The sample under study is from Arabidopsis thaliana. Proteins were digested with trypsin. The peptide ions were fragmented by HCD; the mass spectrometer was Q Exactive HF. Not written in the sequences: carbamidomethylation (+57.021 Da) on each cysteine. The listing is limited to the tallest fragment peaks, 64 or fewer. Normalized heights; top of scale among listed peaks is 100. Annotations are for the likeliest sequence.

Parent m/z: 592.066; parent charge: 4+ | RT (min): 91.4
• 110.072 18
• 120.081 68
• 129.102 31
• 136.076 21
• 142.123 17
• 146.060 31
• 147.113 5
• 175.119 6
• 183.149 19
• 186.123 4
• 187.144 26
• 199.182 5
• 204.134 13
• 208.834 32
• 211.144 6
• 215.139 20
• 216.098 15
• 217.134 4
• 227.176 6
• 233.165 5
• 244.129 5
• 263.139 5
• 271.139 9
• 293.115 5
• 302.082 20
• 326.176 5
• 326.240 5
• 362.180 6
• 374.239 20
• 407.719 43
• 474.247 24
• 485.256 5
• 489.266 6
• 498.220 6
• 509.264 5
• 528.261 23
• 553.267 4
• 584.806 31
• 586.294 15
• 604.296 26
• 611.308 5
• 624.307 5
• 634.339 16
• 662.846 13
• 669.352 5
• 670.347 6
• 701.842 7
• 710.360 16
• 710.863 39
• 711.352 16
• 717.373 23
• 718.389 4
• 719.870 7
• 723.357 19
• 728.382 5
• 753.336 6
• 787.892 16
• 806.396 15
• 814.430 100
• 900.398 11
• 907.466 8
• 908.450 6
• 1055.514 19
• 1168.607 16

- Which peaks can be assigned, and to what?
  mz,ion
814.430,y8
120.081,imm(F)
407.719,y8 2+
710.863,b13-H2O 2+
584.806,b10 2+
129.102,y1-H2O
604.296,y6
717.373,y7
528.261,b9 2+
374.239,y4
1055.514,b9
183.149,IP-CO internal
110.072,imm(H)
634.339,b11 2+
1168.607,b10
711.352,b13-NH3 2+
662.846,b12 2+
204.134,y2
271.139,VGN internal
719.870,b13 2+
908.450,b8
489.266,y5
211.144,IP internal
498.220,PIDDG internal
147.113,y1
186.123,b2

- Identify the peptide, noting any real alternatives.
  GKEHVEVEFIVGNIPIDDGIGK, confident